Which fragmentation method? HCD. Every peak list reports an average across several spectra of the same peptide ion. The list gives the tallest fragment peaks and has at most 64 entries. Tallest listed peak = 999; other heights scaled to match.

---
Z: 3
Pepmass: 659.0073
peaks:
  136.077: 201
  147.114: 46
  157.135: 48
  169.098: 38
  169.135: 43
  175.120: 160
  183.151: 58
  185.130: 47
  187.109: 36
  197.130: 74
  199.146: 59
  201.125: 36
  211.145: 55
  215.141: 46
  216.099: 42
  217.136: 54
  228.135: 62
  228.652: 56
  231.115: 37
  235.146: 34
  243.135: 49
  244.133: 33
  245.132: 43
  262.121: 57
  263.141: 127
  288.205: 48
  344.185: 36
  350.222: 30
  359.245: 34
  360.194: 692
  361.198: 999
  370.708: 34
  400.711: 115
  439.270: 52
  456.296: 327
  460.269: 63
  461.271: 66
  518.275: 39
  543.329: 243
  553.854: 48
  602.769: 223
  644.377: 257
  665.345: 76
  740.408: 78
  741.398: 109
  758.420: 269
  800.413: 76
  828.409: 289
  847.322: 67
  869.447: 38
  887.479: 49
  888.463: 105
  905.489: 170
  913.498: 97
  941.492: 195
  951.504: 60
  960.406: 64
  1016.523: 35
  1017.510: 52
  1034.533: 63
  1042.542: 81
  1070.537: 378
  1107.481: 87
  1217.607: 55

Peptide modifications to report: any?
No, none.

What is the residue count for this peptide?
16 residues long.

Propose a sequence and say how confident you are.
FVRDFYLEFNTSPAIR
Probability: 0.99
Close rivals: none in contention

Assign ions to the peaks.
m/z 136.077: Imm-Y
m/z 157.135: AI-CO internal
m/z 169.098: PA internal
m/z 175.120: y1+
m/z 185.130: AI internal
m/z 215.141: LE-CO internal
m/z 216.099: NT internal
m/z 228.652: y4++
m/z 243.135: LE internal
m/z 262.121: FN internal
m/z 288.205: y2+
m/z 359.245: y3+
m/z 370.708: y7-H2O++
m/z 439.270: y4-NH3+
m/z 456.296: y4+
m/z 518.275: b4+
m/z 543.329: y5+
m/z 644.377: y6+
m/z 665.345: b5+
m/z 740.408: y7-H2O+
m/z 741.398: y7-NH3+
m/z 758.420: y7+
m/z 800.413: a6+
m/z 828.409: b6+
m/z 887.479: y8-H2O+
m/z 888.463: y8-NH3+
m/z 905.489: y8+
m/z 913.498: a7+
m/z 941.492: b7+
m/z 1016.523: y9-H2O+
m/z 1017.510: y9-NH3+
m/z 1034.533: y9+
m/z 1042.542: a8+
m/z 1070.537: b8+
m/z 1217.607: b9+

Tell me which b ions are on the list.
b4, b5, b6, b7, b8 and b9.